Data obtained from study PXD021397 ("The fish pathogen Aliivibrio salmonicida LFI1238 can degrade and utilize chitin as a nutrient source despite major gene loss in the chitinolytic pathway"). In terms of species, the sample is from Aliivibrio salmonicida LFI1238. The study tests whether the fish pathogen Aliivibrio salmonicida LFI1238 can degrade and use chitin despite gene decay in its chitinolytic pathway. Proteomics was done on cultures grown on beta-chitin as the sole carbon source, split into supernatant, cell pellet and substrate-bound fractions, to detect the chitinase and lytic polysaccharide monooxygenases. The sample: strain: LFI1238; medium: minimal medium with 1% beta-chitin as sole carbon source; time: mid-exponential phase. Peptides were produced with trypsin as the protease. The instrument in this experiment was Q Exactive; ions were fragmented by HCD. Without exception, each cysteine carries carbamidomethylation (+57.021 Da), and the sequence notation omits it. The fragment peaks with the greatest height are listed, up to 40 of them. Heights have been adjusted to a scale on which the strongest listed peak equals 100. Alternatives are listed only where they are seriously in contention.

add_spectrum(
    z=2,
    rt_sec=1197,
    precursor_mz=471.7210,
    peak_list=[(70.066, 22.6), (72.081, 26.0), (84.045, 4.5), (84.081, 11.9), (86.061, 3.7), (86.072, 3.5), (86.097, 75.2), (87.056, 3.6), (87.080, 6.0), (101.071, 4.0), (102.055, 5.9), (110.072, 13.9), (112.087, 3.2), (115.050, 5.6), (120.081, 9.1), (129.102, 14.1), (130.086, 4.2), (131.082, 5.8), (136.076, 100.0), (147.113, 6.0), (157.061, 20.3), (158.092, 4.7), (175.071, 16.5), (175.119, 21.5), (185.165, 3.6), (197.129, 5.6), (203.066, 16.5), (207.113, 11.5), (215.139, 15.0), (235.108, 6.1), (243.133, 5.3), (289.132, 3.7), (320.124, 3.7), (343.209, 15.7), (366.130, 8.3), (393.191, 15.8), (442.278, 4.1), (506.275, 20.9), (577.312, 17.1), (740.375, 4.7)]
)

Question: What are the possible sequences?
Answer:
1) SDYAISMR (99%)

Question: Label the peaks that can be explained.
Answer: 175.12: y(1) | 393.19: y(3) | 506.28: y(4) | 577.31: y(5) | 740.38: y(6) | 203.07: b(2) | 366.13: b(3) | 158.09: y(1)-NH3 | 289.13: y(2)-NH3 | 175.07: a(2) | 207.11: int(YA-CO) | 235.11: int(YA) | 86.10: imm L/I | 112.09: imm R-NH3 | 136.08: imm Y

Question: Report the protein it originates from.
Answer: Nucleoside diphosphate kinase (ndk, B6EGY3), residues 105 to 112.

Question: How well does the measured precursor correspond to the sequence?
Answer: Calculated m/z: 471.7211; error: -0.2 ppm.

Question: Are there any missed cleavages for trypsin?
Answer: No site was missed.

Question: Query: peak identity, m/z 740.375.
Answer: The ion y(6) gives the peak at m/z 740.375; it corresponds to the last 6 residues (YAISMR), charge 1+.